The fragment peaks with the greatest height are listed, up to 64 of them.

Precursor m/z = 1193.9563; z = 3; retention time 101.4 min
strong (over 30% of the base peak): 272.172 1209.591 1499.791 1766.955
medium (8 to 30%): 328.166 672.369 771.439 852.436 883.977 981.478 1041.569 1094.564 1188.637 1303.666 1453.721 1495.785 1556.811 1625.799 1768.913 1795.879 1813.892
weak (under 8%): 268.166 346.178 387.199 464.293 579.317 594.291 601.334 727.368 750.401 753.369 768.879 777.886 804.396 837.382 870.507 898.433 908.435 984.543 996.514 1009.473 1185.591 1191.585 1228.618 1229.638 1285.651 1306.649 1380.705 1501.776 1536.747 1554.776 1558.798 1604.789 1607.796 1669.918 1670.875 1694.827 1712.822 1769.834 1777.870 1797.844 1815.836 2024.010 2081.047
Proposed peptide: SLTAGWHVELDPFTASTPLGPVDFGNVVATLDPR - probable, 90%
PTMs: none; Calculated mass: 3578.8045 Da; Precursor error: +11.9 ppm; Explained intensity: 83%; Cleavages seen: 23 of 33; Protein's organism: Homo sapiens; Residues whose order the peaks leave open: S1-H7, P18-L19, P21-V22, T30-L31, P33-R34
Fragment annotation: PLG internal at 268.166 | y2 at 272.172 | PFT-H2O internal at 328.166 | PFT internal at 346.178 | y3 at 387.199 | PLGPVD internal at 579.317 | y5 at 601.334 | y6 at 672.369 | b13²⁺ at 727.368 | y14²⁺ at 750.401 | b7 at 753.369 | b14-H2O²⁺ at 768.879 | y7 at 771.439 | b14²⁺ at 777.886 | b15-H2O²⁺ at 804.396 | b8 at 852.436 | y8 at 870.507 | y17²⁺ at 883.977 | b17-H2O²⁺ at 898.433 | b9 at 981.478 | y9 at 984.543 | y10 at 1041.569 | b10 at 1094.564 | y11 at 1188.637 | b11-H2O at 1191.585 | b11 at 1209.591 | y12-H2O at 1285.651 | y12 at 1303.666 | b12 at 1306.649 | b13 at 1453.721 | y14 at 1499.791 | b14-H2O at 1536.747 | b14 at 1554.776 | y15 at 1556.811 | b15-H2O at 1607.796 | b15 at 1625.799 | b16-H2O at 1694.827 | b16 at 1712.822 | y17 at 1766.955 | b17-H2O at 1795.879 | b17 at 1813.892 | b19 at 2024.010 | b20 at 2081.047

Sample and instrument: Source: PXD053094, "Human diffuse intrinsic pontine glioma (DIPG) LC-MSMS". Organism of origin: Homo sapiens. Sample details: material: anti-Flag immunoprecipitate from whole-cell lysate; extract: Flag affinity pull-down, SDS-PAGE gel bands. The protein sample was treated with trypsin for digestion. The fragmentation method was HCD, and the measurements were made on Q Exactive HF.